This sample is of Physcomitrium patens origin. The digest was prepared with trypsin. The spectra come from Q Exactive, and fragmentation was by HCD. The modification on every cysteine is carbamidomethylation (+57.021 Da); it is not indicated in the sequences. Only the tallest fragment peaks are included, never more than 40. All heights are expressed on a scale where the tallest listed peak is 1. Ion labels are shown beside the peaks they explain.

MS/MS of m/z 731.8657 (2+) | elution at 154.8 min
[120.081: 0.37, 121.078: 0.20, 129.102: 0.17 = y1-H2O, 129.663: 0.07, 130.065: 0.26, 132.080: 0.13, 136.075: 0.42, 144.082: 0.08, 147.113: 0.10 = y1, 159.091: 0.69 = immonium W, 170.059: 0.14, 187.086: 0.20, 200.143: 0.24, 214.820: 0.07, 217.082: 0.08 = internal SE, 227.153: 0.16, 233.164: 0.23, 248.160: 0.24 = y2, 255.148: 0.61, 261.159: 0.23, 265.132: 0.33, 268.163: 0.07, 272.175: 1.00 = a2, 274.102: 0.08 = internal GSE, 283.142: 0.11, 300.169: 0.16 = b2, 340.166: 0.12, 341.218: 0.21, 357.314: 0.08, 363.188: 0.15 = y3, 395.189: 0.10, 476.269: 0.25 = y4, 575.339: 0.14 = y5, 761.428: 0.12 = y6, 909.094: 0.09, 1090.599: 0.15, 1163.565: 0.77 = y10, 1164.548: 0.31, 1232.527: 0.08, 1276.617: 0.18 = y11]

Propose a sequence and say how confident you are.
{"WLGSEEWVLDTK": "99%"}

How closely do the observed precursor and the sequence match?
The theoretical m/z is 731.8643, which gives an error of +1.9 ppm.

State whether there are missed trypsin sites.
No, none.

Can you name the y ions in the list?
y1, y2, y3, y4, y5, y6, y10 and y11.